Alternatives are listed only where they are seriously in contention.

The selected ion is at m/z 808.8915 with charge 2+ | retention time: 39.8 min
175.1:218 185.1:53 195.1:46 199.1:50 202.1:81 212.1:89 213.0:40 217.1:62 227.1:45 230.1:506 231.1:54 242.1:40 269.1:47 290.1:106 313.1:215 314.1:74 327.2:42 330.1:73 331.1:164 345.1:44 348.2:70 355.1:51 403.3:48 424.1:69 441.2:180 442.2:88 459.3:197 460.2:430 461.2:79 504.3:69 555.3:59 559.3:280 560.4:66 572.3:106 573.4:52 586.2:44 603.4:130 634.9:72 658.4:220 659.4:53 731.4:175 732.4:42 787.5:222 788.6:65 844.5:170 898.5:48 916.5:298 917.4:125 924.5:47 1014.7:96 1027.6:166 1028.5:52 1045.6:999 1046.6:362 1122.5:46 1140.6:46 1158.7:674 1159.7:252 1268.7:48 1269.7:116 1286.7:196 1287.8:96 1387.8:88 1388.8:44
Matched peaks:
175.1: y1 +R
290.1: y2 +D
403.3: y3 +L
460.2: y4 +G
559.3: y5 +V
658.4: y6 +V
787.5: y7 +E
916.5: y8 +E
1045.6: y9 +E
1158.7: y10 +I
1286.7: y11 +Q
1387.8: y12 +T
230.1: b2 +ND
331.1: b3 +T
459.3: b4 +Q
572.3: b5 +I
898.5: y8-H2O
1027.6: y9-H2O
1268.7: y11-H2O
1269.7: y11-NH3
634.9: y11-H2O²⁺
212.1: b2-H2O
313.1: b3-H2O
441.2: b4-H2O
555.3: b5-NH3
202.1: a2
461.2: y4+i
560.4: y5+i
573.4: b5+i
659.4: y6+i
788.6: y7+i
917.4: y8+i
1046.6: y9+i
1159.7: y10+i
1287.8: y11+i
1388.8: y12+i
Peptide candidates:
1. NDTQIEEEVVGLDR (confidence 99%)
PTMs: none; Chemical formula: C66H109N19O28; Calculated mass: 1615.7689 Da; Error: -0.3 ppm; Intensity explained: 79%; Backbone bonds with an ion: 12 of 13; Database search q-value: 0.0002; Neutral mass: 1615.768 Da; Residues the ladder does not order: N1-D2

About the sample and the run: The sample: organism: Ruminiclostridium cellulolyticum + Desulfovibrio vulgaris + Methanospirillum hungatei + Methanosaeta concilii; strain: H10 + Hildenborough + JF-1 + GP6; material: cells (quad-culture cell pellet); medium: modified VM medium with 10 g/L cellulose. The peptides come from proteins digested with trypsin. Peptides were fragmented with HCD and the spectra were recorded on LTQ Orbitrap Elite. Fragments were measured at unit resolution, so match them within 0.5 m/z.